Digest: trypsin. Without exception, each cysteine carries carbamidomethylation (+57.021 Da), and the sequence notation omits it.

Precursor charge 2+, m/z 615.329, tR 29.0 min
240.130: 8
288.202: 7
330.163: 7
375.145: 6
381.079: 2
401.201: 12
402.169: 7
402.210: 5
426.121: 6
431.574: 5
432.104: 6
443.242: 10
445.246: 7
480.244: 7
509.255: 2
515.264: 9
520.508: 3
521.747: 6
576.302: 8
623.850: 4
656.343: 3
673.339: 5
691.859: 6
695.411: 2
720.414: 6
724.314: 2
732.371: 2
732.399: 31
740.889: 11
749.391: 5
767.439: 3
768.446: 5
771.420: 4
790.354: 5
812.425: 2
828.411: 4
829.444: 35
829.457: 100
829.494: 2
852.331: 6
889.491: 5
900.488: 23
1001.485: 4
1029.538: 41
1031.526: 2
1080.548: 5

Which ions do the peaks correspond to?
288.20 y_2, 330.16 b_3, 401.20 b_4, 480.24 b_5-H2O, 515.26 y_9^2+, 732.40 y_6, 812.43 y_7-NH3, 829.46 y_7, 900.49 y_8, 1029.54 y_9

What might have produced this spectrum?
TVEAPPFEALR
ID confidence: high, 99%